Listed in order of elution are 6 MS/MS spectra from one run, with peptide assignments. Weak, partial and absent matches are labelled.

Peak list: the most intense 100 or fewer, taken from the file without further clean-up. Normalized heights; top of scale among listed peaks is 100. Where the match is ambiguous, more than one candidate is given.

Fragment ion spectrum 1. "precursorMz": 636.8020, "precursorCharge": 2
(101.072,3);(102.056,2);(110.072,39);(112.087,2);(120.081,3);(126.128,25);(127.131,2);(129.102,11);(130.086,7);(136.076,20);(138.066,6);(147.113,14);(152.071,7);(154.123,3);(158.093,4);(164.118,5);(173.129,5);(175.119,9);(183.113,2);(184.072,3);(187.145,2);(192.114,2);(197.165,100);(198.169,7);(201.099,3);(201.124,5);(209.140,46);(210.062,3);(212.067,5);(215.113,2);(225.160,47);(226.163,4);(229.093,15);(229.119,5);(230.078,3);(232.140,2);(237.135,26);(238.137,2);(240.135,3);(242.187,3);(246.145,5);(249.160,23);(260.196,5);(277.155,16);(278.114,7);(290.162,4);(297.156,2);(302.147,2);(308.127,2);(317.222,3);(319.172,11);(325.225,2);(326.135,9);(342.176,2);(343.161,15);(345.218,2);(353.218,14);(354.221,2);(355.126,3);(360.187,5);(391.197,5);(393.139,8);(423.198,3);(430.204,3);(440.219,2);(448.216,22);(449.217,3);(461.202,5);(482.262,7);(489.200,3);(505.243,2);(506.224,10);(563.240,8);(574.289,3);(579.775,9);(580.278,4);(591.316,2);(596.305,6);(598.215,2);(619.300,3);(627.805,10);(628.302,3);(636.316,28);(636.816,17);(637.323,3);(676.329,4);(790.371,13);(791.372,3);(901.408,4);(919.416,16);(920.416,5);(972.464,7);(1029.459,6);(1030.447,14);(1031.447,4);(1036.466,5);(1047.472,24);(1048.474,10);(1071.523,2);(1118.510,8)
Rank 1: HVADYM[+31.9898]TYLK [leaning]
Interpreted peaks: 110.072 imm H | 129.102 y1-H2O | 130.086 y1-NH3 | 136.076 imm Y | 147.113 y1 | 209.140 a2 | 237.135 b2 | 238.137 b2 isotope | 242.187 y2-H2O | 260.196 y2 | 290.162 b3-H2O | 423.198 b4 | 1036.466 y8 | 1118.510 y9-NH3

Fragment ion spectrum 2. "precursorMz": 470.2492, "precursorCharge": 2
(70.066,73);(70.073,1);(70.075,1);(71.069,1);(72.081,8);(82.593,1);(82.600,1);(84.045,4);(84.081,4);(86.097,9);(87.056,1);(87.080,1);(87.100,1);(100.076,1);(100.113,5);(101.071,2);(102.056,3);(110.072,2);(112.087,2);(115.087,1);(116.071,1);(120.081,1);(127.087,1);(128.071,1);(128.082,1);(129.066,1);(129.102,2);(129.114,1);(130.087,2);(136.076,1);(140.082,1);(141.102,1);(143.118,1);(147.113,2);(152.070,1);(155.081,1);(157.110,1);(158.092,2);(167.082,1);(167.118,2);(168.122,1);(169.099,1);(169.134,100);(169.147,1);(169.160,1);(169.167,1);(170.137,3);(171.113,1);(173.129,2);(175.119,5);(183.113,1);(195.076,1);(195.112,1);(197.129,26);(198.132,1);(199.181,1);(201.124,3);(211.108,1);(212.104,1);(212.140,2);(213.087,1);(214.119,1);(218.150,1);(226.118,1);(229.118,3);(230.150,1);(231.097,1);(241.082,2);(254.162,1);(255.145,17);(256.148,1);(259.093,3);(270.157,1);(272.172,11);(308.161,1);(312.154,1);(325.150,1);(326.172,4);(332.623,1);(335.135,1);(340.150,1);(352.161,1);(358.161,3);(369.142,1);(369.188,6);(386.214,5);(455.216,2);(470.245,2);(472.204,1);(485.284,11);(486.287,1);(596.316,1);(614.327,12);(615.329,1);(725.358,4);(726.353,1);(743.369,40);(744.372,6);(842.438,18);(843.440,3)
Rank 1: PVEEVNPR [confident]
Monoisotopic mass: 938.4821 Da; Precursor error: +1.8 ppm; Intensity explained: 85%; Order taken from the database: none
Interpreted peaks: 70.066 imm P | 71.069 imm P isotope | 72.081 imm V | 84.045 imm E-H2O | 87.056 imm N | 102.056 imm E | 112.087 imm R-NH3 | 129.114 imm R | 157.110 y1-H2O | 158.092 y1-NH3 | 169.134 a2 | 175.119 y1 | 197.129 b2 | 198.132 b2 isotope | 201.124 VE-CO internal | 211.108 VE-H2O internal | 212.104 NP internal | 214.119 VN internal | 229.118 VE internal | 231.097 EE-CO internal | 241.082 EE-H2O internal | 254.162 y2-H2O | 255.145 y2-NH3 | 256.148 y2-NH3 isotope | 259.093 EE internal | 272.172 y2 | 308.161 b3-H2O | 326.172 b3 | 340.150 VEE-H2O internal | 358.161 VEE internal | 369.188 y3-NH3 | 386.214 y3 | 455.216 b4 | 470.245 parent^2 | 472.204 EEVN internal | 485.284 y4 | 486.287 y4 isotope | 596.316 y5-H2O | 614.327 y5 | 615.329 y5 isotope | 725.358 y6-H2O | 743.369 y6 | 744.372 y6 isotope | 842.438 y7 | 843.440 y7 isotope

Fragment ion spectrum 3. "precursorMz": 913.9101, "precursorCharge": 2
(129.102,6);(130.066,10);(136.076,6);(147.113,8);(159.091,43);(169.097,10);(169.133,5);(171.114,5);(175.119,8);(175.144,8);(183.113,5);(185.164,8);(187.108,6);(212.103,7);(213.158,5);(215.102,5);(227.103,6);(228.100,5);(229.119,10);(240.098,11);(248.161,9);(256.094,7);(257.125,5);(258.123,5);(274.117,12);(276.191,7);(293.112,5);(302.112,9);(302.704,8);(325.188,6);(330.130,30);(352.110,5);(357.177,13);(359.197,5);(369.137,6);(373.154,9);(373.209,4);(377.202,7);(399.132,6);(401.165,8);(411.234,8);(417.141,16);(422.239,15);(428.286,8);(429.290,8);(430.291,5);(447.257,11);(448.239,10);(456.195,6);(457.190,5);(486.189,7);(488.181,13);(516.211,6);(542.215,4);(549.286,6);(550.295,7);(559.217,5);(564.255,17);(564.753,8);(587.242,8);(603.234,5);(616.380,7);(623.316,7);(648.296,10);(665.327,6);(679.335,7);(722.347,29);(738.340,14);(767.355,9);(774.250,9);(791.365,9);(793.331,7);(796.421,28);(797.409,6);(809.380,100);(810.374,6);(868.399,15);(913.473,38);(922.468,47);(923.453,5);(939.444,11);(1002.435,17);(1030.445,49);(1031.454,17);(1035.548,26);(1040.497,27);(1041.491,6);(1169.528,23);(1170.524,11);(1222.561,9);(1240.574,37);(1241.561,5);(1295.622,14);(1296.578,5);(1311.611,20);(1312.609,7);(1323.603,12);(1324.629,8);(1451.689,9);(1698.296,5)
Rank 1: VDDWAAETATW[+31.9898]TAETK [fairly confident]
Monoisotopic mass: 1825.8006 Da; Precursor error: +2.7 ppm; Intensity explained: 29%; Order taken from the database: V1-D2
Interpreted peaks: 129.102 y1-H2O | 147.113 y1 | 159.091 imm W | 187.108 a2 | 215.102 b2 | 248.161 y2 | 330.130 b3 | 359.197 y3-H2O | 377.202 y3 | 417.141 DDW internal | 448.239 y4 | 488.181 DDWA internal | 516.211 b4 | 549.286 y5 | 587.242 b5 | 767.355 y6 | 868.399 y7 | 939.444 y8 | 1040.497 y9 | 1169.528 y10 | 1170.524 y10 isotope | 1222.561 y11-H2O | 1240.574 y11 | 1311.611 y12 | 1312.609 y12 isotope

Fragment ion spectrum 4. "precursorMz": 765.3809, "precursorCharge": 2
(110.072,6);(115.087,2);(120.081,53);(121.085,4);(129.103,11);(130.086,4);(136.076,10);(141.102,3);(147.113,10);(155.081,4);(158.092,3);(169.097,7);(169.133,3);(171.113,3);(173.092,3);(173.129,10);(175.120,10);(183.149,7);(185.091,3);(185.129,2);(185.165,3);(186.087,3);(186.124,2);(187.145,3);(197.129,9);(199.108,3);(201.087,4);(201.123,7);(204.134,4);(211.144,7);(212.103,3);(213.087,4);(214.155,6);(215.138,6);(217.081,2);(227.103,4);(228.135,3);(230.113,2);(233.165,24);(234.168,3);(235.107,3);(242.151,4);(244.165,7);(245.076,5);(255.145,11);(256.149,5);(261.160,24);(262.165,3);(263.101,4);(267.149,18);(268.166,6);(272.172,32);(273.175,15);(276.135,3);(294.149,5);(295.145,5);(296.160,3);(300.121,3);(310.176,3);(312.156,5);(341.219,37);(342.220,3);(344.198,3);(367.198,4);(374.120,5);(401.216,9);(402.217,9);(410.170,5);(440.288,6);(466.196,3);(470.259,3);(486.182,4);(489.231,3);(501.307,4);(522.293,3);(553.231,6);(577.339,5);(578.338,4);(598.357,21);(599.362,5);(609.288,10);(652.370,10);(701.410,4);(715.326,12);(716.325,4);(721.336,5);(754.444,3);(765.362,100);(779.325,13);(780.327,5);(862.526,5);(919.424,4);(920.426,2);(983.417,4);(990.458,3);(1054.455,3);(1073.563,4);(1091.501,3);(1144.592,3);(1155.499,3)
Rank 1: LFLTAGFPESGDM[+15.9949]K isolated at M+1 [fairly confident]
Monoisotopic mass: 1527.7279 Da; Intensity explained: 28%; Order taken from the database: L1-F2, G6-F7, P8-E9, G11-D12
Interpreted peaks: 120.081 imm F | 121.085 imm F isotope | 129.103 y1-H2O | 130.086 y1-NH3 | 147.113 y1 | 212.103 TAG-H2O internal | 230.113 TAG internal | 233.165 a2 | 234.168 a2 isotope | 261.160 b2 | 262.165 b2 isotope | 276.135 AGF internal | 294.149 y2 | 466.196 y4 | 486.182 PESGD internal | 489.231 y5-CH4SO | 553.231 y5 | 715.326 y7-CH4SO | 716.325 y7-CH4SO isotope | 779.325 y7 | 780.327 y7 isotope | 983.417 y9 | 990.458 y10-CH4SO | 1054.455 y10 | 1091.501 y11-CH4SO | 1155.499 y11

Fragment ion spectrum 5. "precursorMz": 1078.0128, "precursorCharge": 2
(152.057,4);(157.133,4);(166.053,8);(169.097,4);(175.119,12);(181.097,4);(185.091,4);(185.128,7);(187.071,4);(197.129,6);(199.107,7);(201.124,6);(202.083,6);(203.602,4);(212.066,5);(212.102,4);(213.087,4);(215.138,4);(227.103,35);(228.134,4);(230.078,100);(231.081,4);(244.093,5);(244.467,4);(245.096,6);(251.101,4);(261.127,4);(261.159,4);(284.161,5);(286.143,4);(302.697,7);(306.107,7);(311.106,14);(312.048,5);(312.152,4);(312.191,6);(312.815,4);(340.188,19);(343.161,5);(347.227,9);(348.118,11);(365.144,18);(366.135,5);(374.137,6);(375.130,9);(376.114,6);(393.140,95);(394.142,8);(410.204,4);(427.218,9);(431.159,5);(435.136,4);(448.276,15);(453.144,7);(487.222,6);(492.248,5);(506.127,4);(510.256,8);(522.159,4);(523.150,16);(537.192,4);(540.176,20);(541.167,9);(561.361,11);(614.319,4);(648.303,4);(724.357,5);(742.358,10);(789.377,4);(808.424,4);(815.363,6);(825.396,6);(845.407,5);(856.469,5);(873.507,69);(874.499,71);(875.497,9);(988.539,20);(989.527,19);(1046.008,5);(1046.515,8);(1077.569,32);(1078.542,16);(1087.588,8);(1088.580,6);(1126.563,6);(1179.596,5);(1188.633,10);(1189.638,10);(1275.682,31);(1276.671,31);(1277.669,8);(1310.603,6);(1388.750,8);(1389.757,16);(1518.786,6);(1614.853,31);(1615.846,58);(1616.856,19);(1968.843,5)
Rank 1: no peptide assigned

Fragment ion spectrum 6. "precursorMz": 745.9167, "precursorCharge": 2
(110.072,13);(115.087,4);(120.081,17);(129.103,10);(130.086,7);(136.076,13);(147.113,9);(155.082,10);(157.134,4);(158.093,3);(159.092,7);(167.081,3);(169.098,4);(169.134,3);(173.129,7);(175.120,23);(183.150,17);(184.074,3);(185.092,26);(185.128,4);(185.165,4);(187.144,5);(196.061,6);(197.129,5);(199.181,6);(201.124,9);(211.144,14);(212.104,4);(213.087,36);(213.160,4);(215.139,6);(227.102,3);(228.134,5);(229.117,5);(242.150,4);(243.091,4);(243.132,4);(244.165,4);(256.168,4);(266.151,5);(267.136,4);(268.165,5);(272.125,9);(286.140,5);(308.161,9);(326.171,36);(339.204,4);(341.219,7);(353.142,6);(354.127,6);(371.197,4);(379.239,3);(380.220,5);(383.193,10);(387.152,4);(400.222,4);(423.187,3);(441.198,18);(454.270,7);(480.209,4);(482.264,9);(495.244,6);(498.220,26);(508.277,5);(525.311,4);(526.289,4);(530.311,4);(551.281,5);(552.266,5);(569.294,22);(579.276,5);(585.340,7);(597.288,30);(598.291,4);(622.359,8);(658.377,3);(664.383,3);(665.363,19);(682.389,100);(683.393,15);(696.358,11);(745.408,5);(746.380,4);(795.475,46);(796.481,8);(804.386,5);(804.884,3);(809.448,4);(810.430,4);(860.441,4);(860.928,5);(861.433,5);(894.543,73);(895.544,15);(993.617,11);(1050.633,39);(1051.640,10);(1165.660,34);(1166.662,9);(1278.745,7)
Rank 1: DPLN[+0.9840]GVVLPPALER [confident]
Monoisotopic mass: 1489.8140 Da; Precursor error: +3.2 ppm; Intensity explained: 73%; Order taken from the database: D1-P2, P10-E13
Interpreted peaks: 157.134 AL-CO internal | 158.093 y1-NH3 | 169.098 PA internal | 175.120 y1 | 183.150 PL-CO internal | 185.092 a2 | 185.128 AL internal | 185.165 VL-CO internal | 201.124 LN[+0.9840]-CO internal | 211.144 PL internal | 213.087 b2 | 213.160 VL internal | 229.117 LN[+0.9840] internal | 256.168 GVV internal | 266.151 PPA internal | 272.125 N[+0.9840]GV internal | 286.140 LN[+0.9840]G internal | 308.161 b3-H2O | 326.171 b3 | 383.193 PLN[+0.9840]G internal | 400.222 y3-NH3 | 423.187 b4-H2O | 441.198 b4 | 480.209 b5-H2O | 482.264 PLN[+0.9840]GV internal | 498.220 b5 | 508.277 PPALE internal | 569.294 a6 | 579.276 b6-H2O | 585.340 y5 | 597.288 b6 | 598.291 b6 isotope | 664.383 y6-H2O | 665.363 y6-NH3 | 682.389 y6 | 683.393 y6 isotope | 696.358 b7 | 795.475 y7 | 796.481 y7 isotope | 809.448 b8 | 894.543 y8 | 895.544 y8 isotope | 993.617 y9 | 1050.633 y10 | 1051.640 y10 isotope | 1165.660 y11 | 1166.662 y11 isotope | 1278.745 y12

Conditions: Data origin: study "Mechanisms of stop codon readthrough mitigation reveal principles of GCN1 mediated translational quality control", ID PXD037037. Species listed for the study: Caenorhabditis elegans and Homo sapiens. Proteins were cut into peptides with trypsin. The instrument was Q Exactive HF, and the fragmentation method was HCD.